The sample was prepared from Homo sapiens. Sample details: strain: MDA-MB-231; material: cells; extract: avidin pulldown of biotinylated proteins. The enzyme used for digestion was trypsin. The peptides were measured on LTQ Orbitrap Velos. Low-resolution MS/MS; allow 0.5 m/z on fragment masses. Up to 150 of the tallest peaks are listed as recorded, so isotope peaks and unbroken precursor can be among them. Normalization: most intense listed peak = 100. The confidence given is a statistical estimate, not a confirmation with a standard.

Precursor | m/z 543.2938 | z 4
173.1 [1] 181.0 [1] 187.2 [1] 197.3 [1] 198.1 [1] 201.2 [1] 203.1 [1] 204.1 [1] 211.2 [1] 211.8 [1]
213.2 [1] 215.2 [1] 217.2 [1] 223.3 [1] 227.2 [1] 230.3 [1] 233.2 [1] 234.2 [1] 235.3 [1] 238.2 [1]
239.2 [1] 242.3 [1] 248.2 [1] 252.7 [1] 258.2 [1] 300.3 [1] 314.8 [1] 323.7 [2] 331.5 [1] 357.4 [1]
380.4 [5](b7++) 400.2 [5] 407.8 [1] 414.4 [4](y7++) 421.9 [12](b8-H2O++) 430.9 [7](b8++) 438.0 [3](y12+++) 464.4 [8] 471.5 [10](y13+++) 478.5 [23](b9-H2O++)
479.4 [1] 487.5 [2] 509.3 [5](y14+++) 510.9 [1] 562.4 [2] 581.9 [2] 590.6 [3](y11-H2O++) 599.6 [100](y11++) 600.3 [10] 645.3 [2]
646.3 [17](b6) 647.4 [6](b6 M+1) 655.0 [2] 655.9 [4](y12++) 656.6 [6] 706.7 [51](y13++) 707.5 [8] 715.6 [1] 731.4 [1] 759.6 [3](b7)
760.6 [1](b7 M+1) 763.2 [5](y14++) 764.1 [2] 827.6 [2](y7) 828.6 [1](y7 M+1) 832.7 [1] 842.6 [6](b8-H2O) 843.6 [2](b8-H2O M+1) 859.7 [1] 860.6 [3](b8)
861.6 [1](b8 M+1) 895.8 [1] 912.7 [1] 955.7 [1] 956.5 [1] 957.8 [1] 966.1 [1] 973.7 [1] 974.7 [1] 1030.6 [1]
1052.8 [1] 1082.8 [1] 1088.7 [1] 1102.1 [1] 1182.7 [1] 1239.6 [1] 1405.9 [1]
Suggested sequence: RSSSDLITLPATTPPC[Carbamidomethyl]PTKK
Conf.: strong
Close rivals: -
Modified residues: carbamidomethylation on C16
Elemental formula: C93H160N26O31S
Calculated mass: 2169.1464 Da
Share of listed intensity explained: 80%
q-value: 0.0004
Protein match: SH3 and PX domain-containing protein 2A (SH3PXD2A, Q5TCZ1)
Protein positions: 817-836
Species: Homo sapiens